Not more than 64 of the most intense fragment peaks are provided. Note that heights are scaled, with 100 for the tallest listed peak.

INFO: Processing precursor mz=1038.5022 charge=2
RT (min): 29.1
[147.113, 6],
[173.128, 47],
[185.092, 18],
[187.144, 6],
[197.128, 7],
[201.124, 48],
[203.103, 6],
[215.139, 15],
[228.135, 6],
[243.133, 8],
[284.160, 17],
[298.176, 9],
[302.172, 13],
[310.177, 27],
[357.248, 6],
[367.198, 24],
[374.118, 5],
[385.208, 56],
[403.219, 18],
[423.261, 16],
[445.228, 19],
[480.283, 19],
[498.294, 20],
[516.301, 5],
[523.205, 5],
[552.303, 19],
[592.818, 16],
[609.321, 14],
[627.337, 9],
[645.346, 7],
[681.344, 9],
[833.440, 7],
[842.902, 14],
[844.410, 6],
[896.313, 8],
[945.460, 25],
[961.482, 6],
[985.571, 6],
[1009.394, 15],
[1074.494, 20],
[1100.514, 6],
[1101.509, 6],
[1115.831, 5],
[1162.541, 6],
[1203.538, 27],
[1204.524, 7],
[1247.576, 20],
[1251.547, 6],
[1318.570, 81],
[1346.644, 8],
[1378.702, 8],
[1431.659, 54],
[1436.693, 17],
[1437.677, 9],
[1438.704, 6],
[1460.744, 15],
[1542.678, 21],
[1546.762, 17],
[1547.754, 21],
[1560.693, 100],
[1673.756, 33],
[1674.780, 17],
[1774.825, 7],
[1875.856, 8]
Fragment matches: y1 = 147.113 | a2 = 173.128 | internal-TT-H2O = 185.092 | internal-TI-CO = 187.144 | internal-TI-H2O = 197.128 | b2 = 201.124 | internal-TT = 203.103 | internal-TI = 215.139 | internal-IE = 243.133 | b3-H2O = 284.160 | b3 = 302.172 | y2 = 310.177 | internal-DEE = 374.118 | b4-H2O = 385.208 | b4 = 403.219 | y3 = 423.261 | internal-TTIE = 445.228 | b5-H2O = 498.294 | b5 = 516.301 | internal-EETY = 523.205 | y4 = 552.303 | b6-H2O = 627.337 | b6 = 645.346 | y5 = 681.344 | y6 = 844.410 | y7 = 945.460 | y8 = 1074.494 | y9 = 1203.538 | y10 = 1318.570 | y11 = 1431.659 | y12-H2O = 1542.678 | y12 = 1560.693 | y14 = 1774.825 | y15 = 1875.856
Best hit: TVTTIEIDEETYEEIYK (0.99)
Chemical formula: C92H142N18O36; Theoretical neutral mass: 2074.9834 Da; Intensity explained: 68%; Bonds covered: 15 of 16; Protein: U6 snRNA-associated Sm-like protein LSm3 (LSM3, P62310); Residues: 60-76; Observed mass: 2074.990 Da; Residues the ladder does not order: T1-V2

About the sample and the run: The sample analysed here came from Homo sapiens. Sample details: run type: fraction series; strain: Hep3B; material: cells; health: hepatocellular carcinoma; method: Q Exactive, data-dependent LC-MS/MS; fraction: fraction 21. Fragment ions were generated by HCD.